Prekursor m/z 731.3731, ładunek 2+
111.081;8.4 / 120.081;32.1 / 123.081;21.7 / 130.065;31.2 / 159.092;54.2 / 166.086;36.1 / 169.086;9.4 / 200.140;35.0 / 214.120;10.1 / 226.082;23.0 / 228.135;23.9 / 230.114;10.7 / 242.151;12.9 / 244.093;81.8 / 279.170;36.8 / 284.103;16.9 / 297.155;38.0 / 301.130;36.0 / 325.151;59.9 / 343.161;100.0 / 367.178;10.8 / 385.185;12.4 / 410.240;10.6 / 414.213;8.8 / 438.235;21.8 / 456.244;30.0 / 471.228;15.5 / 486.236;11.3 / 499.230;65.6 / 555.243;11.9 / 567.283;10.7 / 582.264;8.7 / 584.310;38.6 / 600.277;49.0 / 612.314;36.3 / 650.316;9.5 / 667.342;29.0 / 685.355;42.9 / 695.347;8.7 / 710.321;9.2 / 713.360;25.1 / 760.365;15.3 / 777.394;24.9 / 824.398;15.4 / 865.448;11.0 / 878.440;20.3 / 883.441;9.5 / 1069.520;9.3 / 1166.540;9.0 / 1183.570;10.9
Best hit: ENVLQTPTWNIF
Estimated probability: 99%
Mods: none; Precursor error: +1.1 ppm; Matched intensity: 77%; Bond coverage: 9 of 11; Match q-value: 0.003; Precursor neutral mass: 1460.732 Da; Peptide ends: one end was not made by the enzyme
Fragment matches:
- 166.086: y1 +F
- 279.170: y2 +I
- 777.394: y6
- 878.440: y7 +T
- 244.093: b2 +EN
- 343.161: b3 +V
- 456.244: b4 +L
- 584.310: b5 +Q
- 685.355: b6 +T
- 883.441: b8 +PT
- 1069.520: b9 +W
- 1183.570: b10 +N
- 760.365: y6-NH3
- 226.082: b2-H2O
- 325.151: b3-H2O
- 438.235: b4-H2O
- 567.283: b5-NH3
- 667.342: b6-H2O
- 865.448: b8-H2O
- 1166.540: b10-NH3
- 200.140: internal-NI-CO
- 214.120: internal-NV
- 228.135: internal-NI
- 230.114: internal-QT
- 242.151: internal-LQ
- 301.130: internal-WN
- 367.178: internal-PTW-H2O
- 385.185: internal-PTW
- 414.213: internal-WNI
- 486.236: internal-TPTW
- 499.230: internal-PTWN
- 612.314: internal-PTWNI
- 120.081: imm(F)
- 159.092: imm(W)

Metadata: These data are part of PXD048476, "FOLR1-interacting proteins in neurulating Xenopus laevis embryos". The sample was prepared from Xenopus laevis. Digest: trypsin. Spectrometer: Q Exactive.